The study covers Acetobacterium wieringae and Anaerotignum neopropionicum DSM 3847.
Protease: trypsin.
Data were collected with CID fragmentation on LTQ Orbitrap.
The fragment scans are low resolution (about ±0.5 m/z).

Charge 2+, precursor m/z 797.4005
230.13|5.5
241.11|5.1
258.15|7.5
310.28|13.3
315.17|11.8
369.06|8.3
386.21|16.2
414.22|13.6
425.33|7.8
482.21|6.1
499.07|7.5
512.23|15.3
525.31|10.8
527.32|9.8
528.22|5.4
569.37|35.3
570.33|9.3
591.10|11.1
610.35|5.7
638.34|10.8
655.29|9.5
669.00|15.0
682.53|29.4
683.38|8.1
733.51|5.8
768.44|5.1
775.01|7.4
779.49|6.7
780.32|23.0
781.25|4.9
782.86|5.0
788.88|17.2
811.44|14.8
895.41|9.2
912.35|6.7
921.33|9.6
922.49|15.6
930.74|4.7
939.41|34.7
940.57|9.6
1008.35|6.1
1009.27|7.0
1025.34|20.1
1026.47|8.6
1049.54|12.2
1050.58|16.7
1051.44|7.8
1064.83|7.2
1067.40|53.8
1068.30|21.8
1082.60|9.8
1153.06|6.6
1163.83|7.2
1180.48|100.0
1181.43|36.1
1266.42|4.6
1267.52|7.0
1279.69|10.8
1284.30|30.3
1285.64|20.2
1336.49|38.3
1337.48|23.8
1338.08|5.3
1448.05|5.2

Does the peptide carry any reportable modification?
No modifications to list.

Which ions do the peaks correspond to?
310.28 = y2 +YK, 425.33 = y3 +D, 512.23 = y4 +S, 569.37 = y5 +G, 682.53 = y6 +L, 811.44 = y7 +E, 939.41 = y8 +Q, 1067.40 = y9 +Q, 1180.48 = y10 +L, 591.10 = y10²⁺, 1279.69 = y11 +V, 1336.49 = y12 +G, 669.00 = y12²⁺, 258.15 = b2 +WA, 315.17 = b3 +G, 414.22 = b4 +V, 527.32 = b5 +L, 655.29 = b6 +Q, 912.35 = b8 +QE, 1025.34 = b9 +L, 1082.60 = b10 +G, 921.33 = y8-H2O, 922.49 = y8-NH3, 1049.54 = y9-H2O, 1050.58 = y9-NH3, 525.31 = y9-H2O²⁺, 241.11 = b2-NH3, 638.34 = b6-NH3, 895.41 = b8-NH3, 1008.35 = b9-NH3, 1266.42 = b12-H2O, 1267.52 = b12-NH3, 230.13 = a2, 386.21 = a4, 570.33 = y5 isotope, 683.38 = y6 isotope, 940.57 = y8 isotope, 1026.47 = b9 isotope, 1051.44 = y9-NH3 isotope, 1068.30 = y9 isotope, 1181.43 = y10 isotope, 1337.48 = y12 isotope

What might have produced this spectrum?
WAGVLQQELGSDYK [99%]

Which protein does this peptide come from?
SGNH/GDSL hydrolase family protein (LNN31_15455, A0ABY6HCC6, Acetobacterium wieringae), residues 34 to 47 (other genes whose proteins hold it: 1).

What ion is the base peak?
The m/z 1180.48 peak is y10, meaning the last 10 residues (LQQELGSDYK), charge 1+.

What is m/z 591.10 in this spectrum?
m/z 591.10: y10²⁺, the last 10 residues (LQQELGSDYK), charge 2+.

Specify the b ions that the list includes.
b2, b3, b4, b5, b6, b8, b9 and b10.